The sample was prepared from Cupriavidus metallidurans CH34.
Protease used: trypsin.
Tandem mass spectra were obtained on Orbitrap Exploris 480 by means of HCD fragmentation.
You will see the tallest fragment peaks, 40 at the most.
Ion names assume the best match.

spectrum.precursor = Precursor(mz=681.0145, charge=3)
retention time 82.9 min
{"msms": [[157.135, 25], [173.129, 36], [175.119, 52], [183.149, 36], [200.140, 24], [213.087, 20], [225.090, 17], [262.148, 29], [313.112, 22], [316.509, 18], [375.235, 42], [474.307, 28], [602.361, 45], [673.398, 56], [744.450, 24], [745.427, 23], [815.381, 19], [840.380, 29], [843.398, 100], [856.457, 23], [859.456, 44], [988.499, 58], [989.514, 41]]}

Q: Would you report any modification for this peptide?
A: No.

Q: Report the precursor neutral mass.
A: The neutral mass is 2040.022 Da, from (m/z − 1.00728) × 3.

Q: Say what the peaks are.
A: y1 +R 175.119; y2 +S 262.148; y3 +I 375.235; y4 +V 474.307; y5 +Q 602.361; y6 +A 673.398; y7 +A 744.450; y8 +D 859.456; y9 +E 988.499; b8 843.398; b3-H2O 313.112

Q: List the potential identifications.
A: DSQLGRGEPIEDAAQVISR
Posterior probability: 0.99

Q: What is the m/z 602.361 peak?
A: m/z 602.361 is due to y5, that is, the last 5 residues (QVISR), charge 1+.

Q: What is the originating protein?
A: Ornithine carbamoyltransferase (argF, Q1LJA1), residues 81 to 99.

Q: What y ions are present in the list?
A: y1, y2, y3, y4, y5, y6, y7, y8 and y9.